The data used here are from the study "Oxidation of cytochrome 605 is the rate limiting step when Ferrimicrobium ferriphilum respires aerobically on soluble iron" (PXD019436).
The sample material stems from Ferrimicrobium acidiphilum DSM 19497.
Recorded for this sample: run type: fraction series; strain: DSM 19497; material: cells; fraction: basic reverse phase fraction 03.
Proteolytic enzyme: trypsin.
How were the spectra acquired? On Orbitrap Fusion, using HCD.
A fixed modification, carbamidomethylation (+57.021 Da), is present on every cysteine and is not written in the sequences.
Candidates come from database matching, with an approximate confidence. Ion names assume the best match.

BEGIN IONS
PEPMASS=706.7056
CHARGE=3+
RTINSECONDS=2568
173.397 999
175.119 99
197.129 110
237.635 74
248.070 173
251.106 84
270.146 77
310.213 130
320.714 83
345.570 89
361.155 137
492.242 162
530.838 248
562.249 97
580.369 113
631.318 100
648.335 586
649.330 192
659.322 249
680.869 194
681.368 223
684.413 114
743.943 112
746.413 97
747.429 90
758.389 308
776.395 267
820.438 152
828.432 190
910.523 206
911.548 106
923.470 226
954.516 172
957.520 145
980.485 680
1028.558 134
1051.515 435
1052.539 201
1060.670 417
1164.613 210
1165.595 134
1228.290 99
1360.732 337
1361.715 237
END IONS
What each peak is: 175.119 [y1], 197.129 [int VP], 248.070 [b2], 310.213 [int PVI], 361.155 [b3], 492.242 [y4], 631.318 [y6-17], 648.335 [y6], 659.322 [b7], 680.869 [y13^2+], 681.368 [y13^2+ iso1], 758.389 [b8], 776.395 [y7], 923.470 [y8], 954.516 [b10], 980.485 [y9], 1051.515 [y10], 1164.613 [y11], 1360.732 [y13]
Match: SCLAAGVVPVIAGFQGVSTER, 0.99
PTMs: only the fixed ones
Molecular formula: C92H152N26O29S
Error: +0.5 ppm
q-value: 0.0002
Species: Ferrimicrobium acidiphilum
Observed mass: 2117.095 Da